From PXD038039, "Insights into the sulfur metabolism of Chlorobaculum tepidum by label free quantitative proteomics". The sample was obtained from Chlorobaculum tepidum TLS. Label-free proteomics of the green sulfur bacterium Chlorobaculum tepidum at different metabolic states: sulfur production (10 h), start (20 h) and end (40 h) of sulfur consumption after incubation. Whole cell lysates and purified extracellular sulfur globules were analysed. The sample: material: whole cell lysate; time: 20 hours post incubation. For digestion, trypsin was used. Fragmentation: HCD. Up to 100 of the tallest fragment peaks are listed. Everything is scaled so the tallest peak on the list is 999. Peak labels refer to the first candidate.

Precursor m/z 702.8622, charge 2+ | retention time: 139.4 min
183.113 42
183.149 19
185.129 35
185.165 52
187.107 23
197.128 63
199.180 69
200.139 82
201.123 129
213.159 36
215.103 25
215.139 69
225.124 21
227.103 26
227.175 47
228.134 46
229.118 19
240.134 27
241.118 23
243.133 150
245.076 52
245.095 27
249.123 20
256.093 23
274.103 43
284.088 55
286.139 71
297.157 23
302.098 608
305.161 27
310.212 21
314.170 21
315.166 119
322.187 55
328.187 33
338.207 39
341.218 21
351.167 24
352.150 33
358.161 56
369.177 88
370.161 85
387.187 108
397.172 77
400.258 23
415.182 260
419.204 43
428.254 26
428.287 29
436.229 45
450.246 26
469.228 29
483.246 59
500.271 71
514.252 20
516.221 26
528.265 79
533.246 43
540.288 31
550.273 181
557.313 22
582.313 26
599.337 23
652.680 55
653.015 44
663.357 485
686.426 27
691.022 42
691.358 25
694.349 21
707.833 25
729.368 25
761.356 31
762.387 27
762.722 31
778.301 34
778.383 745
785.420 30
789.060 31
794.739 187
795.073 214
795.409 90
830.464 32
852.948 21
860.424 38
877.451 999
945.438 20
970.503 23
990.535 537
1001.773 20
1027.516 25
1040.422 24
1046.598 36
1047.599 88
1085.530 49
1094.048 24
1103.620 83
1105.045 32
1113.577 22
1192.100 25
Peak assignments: 322.187 -> y2 +FR | 436.229 -> y3 +N | 550.273 -> y4 +N | 663.357 -> y5 +I | 778.383 -> y6 +D | 877.451 -> y7 +V | 990.535 -> y8 +L | 1103.620 -> y9 +L | 302.098 -> b3 +GDE | 415.182 -> b4 +L | 528.265 -> b5 +L | 305.161 -> y2-NH3 | 419.204 -> y3-NH3 | 533.246 -> y4-NH3 | 761.356 -> y6-NH3 | 860.424 -> y7-NH3 | 284.088 -> b3-H2O | 397.172 -> b4-H2O | 274.103 -> a3 | 387.187 -> a4 | 500.271 -> a5 | 694.349 -> precursor-NH3++ | 185.165 -> int. LV-CO | 187.107 -> int. VD-CO | 199.180 -> int. LL-CO | 200.139 -> int. IN-CO | 201.123 -> int. DI-CO | 213.159 -> int. LV | 215.103 -> int. VD | 215.139 -> int. EL-CO | 225.124 -> int. EL-H2O | 227.175 -> int. LL | 228.134 -> int. IN | 229.118 -> int. DI | 243.133 -> int. EL | 245.076 -> int. DE | 328.187 -> int. LVD | 358.161 -> int. DEL
ID: GDELLVDINNFR
Assignment confidence: 0.99
Elemental formula: C61H97N17O21; Matched intensity: 69%; Bond coverage: 8 of 11; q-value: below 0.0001; Taxon: Chlorobaculum tepidum; Stretches of unproven order: G1-E3, F11-R12